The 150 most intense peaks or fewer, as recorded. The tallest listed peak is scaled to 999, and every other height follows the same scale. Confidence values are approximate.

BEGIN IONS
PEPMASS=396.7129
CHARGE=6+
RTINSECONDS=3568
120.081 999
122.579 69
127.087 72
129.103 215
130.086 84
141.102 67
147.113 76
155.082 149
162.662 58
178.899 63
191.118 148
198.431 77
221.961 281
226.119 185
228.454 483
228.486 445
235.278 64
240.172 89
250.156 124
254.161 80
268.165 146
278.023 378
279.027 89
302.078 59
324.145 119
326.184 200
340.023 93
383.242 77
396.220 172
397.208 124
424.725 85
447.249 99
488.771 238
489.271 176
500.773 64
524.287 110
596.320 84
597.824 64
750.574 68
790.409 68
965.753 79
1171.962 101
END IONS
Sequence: HWMLDKLTGVFAPRPSTGPHK (good, 90%)
Modifications: none; Chemical formula: C109H167N31O27S; Calculated mass: 2374.2368 Da; Precursor error: -1.3 ppm; Share of listed intensity explained: 39%; Backbone bonds with an ion: 6 of 20; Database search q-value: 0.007
Assigned peaks: y1 147.11; y3²⁺ 191.12; y9²⁺ 488.77; y9³⁺ 326.18; y10²⁺ 524.29; y11²⁺ 597.82; b2 324.15; y1-H2O 129.10; y1-NH3 130.09; int(PRPSTG) 596.32; immonium F 120.08; y9²⁺ isotope 489.27

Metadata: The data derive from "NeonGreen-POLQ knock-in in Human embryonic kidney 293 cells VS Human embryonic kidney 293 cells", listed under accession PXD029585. Biological source: Homo sapiens. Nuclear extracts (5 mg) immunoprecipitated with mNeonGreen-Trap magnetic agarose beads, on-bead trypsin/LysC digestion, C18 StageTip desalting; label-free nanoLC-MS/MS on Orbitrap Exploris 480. Sample conditions: strain: HEK-293T; material: nuclear extract; extract: mNeonGreen-Trap immunoprecipitation. Protease used: trypsin. Peptides were fragmented with HCD and the spectra were recorded on Orbitrap Exploris 480.